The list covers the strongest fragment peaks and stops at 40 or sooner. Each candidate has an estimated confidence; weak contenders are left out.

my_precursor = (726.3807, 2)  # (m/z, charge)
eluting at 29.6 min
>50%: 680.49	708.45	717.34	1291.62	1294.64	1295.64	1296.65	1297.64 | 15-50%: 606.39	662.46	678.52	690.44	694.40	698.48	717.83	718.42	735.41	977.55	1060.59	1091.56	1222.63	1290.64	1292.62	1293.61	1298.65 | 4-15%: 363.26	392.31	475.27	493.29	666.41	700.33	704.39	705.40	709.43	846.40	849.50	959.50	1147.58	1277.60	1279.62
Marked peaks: 717.34 y5+; 846.40 y6+; 959.50 y7+; 1060.59 y8+; 392.31 b1+; 493.29 b2+; 606.39 b3+; 735.41 b4+; 849.50 b5+; 977.55 b6+; 1091.56 b7+; 1277.60 b8+; 700.33 y5-NH3+; 475.27 y3+ or b2-H2O+; 717.83 precursor-H2O++
Candidate: (tmtpro)-STLENQNWR
Confidence: very strong, 99%
Other possibilities: none
Molecular formula: C56[13C]7H99N17[15N]2O20
Explained intensity: 26%
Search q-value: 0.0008
From protein: Condensin complex subunit 2 (NCAPH, Q15003)
Residues: 496-504

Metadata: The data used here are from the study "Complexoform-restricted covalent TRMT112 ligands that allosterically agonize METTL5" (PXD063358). Biological source: Homo sapiens. The proteins had been digested by trypsin. Fragment ions were generated by CID. MS2 resolution: low (0.5 m/z tolerance).